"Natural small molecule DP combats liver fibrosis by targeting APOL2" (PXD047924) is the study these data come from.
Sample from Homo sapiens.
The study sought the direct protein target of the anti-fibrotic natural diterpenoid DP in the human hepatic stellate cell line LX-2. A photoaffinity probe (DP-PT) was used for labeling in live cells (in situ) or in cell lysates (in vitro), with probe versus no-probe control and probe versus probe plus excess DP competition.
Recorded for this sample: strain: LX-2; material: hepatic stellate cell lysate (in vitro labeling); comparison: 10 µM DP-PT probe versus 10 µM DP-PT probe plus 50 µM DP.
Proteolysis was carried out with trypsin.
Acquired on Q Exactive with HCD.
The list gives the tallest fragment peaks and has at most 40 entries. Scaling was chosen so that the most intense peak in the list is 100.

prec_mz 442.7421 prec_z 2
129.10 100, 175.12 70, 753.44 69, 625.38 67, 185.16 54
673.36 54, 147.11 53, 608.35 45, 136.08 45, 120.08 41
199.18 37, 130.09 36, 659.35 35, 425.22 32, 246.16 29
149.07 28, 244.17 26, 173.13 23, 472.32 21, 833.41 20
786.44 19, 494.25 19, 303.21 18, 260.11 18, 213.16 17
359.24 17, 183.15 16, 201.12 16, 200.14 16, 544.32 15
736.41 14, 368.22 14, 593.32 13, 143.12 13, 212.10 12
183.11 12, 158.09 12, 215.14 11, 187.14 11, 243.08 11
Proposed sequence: MQH[+15.9949]LIAR
Conf.: very likely, 90%
Modified residues: oxidation on H3; Formula: C37H65N13O10S; Mass error: -0.2 ppm; Intensity explained: 32%; Bonds covered: 6 of 6; Precursor neutral mass: 883.470 Da
Ions assigned: {"y1": 175.12, "y2": 246.16, "y3": 359.24, "y4": 472.32, "y5": 625.38, "y6": 753.44, "b2": 260.11, "y1-NH3": 158.09, "y5-NH3": 608.35, "y6-NH3": 736.41, "b2-NH3": 243.08}